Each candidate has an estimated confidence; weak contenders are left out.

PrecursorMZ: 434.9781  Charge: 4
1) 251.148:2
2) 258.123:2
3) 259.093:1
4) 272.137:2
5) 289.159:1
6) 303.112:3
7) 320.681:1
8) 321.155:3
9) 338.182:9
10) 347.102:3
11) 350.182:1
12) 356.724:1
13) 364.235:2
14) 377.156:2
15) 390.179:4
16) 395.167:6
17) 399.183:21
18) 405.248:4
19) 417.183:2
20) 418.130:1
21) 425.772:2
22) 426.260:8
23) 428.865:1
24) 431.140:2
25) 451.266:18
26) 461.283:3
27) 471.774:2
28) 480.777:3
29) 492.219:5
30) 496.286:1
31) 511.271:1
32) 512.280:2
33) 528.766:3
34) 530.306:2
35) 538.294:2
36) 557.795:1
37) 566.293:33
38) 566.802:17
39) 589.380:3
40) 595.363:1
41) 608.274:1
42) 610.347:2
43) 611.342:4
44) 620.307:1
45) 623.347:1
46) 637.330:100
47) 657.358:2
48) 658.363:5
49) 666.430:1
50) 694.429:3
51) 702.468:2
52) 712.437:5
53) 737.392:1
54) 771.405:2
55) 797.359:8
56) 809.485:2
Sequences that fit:
1. AHGEPLGDEEIKGTKR (probable)
Formula: C73H121N23O26 | Cleavages seen: 8 of 15 | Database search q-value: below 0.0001
Matched peaks: 377.156 [b4-H2O], 395.167 [b4], 461.283 [y4], 471.774 [y8-H2O++], 480.777 [y8++], 492.219 [b5], 538.294 [y9++], 557.795 [y10-H2O++], 566.802 [y10++], 589.380 [y5], 623.347 [y11++], 702.468 [y6]
Probably mixed in: AC[Carbamidomethyl]ADIYR (2+, m/z 434.70): 303.112 [b3], 338.182 [y2], 451.266 [y3], 566.293 [y4], 637.330 [y5], 797.359 [y6]

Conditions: The sample was prepared from Myxococcus xanthus. Recorded for this sample: material: cells; treatment: biotin 100 µM and cephalexin 35 µg/ml; time: 4 h; medium: 1% CTT liquid medium; extract: streptavidin enrichment of biotinylated proteins, on-bead tryptic digest. Digestion was done with trypsin. Instrument: Orbitrap Exploris 480 (fragmentation by HCD).